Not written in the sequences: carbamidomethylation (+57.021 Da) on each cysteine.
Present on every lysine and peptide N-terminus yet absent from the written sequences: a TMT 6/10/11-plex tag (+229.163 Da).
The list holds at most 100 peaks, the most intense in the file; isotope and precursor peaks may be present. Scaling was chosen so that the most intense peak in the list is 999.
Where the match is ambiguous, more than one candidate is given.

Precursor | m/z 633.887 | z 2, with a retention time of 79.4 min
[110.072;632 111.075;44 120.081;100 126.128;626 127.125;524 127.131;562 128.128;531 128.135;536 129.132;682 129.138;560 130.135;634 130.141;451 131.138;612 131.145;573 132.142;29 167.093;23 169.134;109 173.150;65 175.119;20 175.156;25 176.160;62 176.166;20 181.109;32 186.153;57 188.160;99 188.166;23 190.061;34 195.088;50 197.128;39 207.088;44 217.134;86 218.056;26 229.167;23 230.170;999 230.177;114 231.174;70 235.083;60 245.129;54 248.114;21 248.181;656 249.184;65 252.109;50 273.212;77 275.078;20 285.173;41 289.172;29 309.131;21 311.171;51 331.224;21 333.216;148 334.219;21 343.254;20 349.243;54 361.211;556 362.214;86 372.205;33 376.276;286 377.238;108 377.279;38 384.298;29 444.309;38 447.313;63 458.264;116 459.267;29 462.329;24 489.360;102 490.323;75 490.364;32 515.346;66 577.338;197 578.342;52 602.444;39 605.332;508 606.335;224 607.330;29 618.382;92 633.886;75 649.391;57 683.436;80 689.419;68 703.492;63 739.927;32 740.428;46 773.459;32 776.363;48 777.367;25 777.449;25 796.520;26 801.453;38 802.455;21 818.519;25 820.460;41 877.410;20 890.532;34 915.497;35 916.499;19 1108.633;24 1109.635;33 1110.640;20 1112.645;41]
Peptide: FLQAMAK
Chance of being right: 0.90
Other possibilities: n/a
Elemental formula: C53[13C]8H101N11[15N]2O13S
Calculated monoisotopic mass: 1265.7572 Da
Order taken from the database: none
Fragment assignments: {"376.276": "y1", "447.313": "y2", "649.391": "y4", "777.449": "y5", "890.532": "y6", "377.238": "b1", "490.323": "b2", "618.382": "b3", "689.419": "b4", "820.460": "b5", "349.243": "a1", "462.329": "a2", "633.886": "prec^2+", "120.081": "Imm-F", "230.170": "cleaved tag", "126.128": "reporter", "127.125": "reporter", "127.131": "reporter", "128.128": "reporter", "128.135": "reporter", "129.132": "reporter", "129.138": "reporter", "130.135": "reporter", "130.141": "reporter", "131.138": "reporter", "131.145": "reporter", "132.142": "reporter isotope", "231.174": "cleaved tag isotope", "377.279": "y1 isotope"}

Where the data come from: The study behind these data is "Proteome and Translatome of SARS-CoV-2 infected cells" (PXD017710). Organism(s): Homo sapiens. Sample conditions: run type: fraction series; material: cells; fraction: 8. Proteins were subjected to digestion with trypsin. Mass spectrometer Q Exactive HF, fragmentation HCD.